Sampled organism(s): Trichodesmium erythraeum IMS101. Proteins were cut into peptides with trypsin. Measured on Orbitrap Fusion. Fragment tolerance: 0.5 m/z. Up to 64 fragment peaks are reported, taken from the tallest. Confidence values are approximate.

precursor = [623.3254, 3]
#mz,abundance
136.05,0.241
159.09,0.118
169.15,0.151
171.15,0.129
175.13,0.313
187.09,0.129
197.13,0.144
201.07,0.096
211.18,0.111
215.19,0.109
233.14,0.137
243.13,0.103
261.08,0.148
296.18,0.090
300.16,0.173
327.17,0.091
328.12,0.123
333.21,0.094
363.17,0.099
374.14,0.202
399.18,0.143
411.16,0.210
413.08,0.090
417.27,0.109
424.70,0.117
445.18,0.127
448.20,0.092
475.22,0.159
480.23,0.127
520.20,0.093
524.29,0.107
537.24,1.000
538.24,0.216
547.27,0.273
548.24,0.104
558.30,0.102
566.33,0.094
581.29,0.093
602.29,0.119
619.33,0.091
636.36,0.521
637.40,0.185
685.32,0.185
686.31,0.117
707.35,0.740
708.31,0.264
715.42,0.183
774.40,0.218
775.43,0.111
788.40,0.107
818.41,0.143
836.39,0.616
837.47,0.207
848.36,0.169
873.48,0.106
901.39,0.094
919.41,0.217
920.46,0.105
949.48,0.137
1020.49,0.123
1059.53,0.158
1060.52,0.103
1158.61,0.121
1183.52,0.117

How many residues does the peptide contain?
Residue count: 17.

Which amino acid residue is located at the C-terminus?
Residue: arginine (R).

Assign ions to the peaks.
175.13 y1; 197.13 y3^2; 480.23 y4; 537.24 y5; 636.36 y6; 707.35 y7; 836.39 y8; 949.48 y9; 1020.49 y10; 1183.52 y11; 261.08 b2; 374.14 b3; 685.32 b6; 848.36 b7; 919.41 b8; 581.29 b10^2; 520.20 y5-NH3; 619.33 y6-NH3; 818.41 y8-H2O; 901.39 b8-H2O; 233.14 a2; 475.22 b4 or y9^2; 136.05 Imm-Y; 538.24 y5 iso1; 637.40 y6 iso1; 708.31 y7 iso1; 837.47 y8 iso1; 920.46 b8 iso1

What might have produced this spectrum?
1) MELTPIYAIEAVGSFAR: 0.99